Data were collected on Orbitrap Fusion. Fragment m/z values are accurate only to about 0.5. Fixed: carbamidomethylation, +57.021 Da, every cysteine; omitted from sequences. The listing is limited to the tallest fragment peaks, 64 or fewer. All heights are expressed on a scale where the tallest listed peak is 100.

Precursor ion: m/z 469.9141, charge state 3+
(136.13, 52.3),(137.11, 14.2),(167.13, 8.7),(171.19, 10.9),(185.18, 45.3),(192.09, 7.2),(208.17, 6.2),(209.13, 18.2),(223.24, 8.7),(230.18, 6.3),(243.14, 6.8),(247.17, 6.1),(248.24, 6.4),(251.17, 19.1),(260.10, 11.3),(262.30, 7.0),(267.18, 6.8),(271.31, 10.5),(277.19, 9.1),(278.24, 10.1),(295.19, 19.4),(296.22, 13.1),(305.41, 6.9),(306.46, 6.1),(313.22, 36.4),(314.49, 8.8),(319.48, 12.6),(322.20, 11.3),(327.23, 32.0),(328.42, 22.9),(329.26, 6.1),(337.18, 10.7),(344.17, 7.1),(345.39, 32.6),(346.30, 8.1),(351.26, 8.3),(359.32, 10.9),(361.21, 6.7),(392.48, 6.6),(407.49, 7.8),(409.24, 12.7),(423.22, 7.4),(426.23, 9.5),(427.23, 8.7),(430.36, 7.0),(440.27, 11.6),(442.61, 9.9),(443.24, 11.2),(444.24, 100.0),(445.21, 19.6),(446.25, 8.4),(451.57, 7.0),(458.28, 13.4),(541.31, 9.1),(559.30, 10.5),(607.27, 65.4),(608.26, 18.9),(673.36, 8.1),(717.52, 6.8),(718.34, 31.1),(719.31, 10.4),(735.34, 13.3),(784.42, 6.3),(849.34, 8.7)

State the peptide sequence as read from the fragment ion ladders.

The 3+ precursor at m/z 469.9141 corresponds to a neutral mass of 1406.720 Da.

y series (read from the C-terminus; start 19.018, water plus a proton):
y? 185.18: +166.16 = residues left unassigned
y? 313.22: +128.04 = K/Q
y? 444.24: +131.02 = M
y? 607.27: +163.03 = Y
y? 735.34: +128.07 = K/Q
y? 849.34: +114.00 = N
Mass difference, last y ion to MH+: 558.39 = residues left unassigned

b ions: N-terminus first, starting mass one proton (1.007):
b? 208.17: +207.16 = residues left unassigned
b? 345.39: +137.22 = H
b? 458.28: +112.89 = L/I
b? 559.30: +101.02 = T
b? 673.36: +114.06 = N

Result: <gap 207.16>HLTN(K/Q)YM(K/Q)<gap 166.16>, incomplete where a mass is shown. L = Leu or Ile.

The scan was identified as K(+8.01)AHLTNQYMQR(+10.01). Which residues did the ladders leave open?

- K(+8.01)A: calculated 207.146, observed 207.16
- R(+10.01): calculated 166.109, observed 166.16
Calculated mass 1406.721 Da; observed 1406.720 Da.

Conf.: 99%
Fragment ions: [(136.13, "imm Y"), (167.13, "y1-H2O"), (185.18, "y1"), (208.17, "b2"), (271.31, "b5-H2O(2+)"), (295.19, "y2-H2O"), (313.22, "y2"), (327.23, "b3-H2O"), (337.18, "b6(2+)"), (345.39, "b3"), (426.23, "y3-H2O"), (430.36, "a4"), (440.27, "b4-H2O"), (444.24, "y3"), (445.21, "y3 iso1"), (458.28, "b4"), (541.31, "b5-H2O"), (559.30, "b5"), (607.27, "y4"), (608.26, "y4 iso1"), (673.36, "b6"), (718.34, "y5-NH3"), (719.31, "y5-NH3 iso1"), (735.34, "y5"), (784.42, "b7-NH3"), (849.34, "y6")]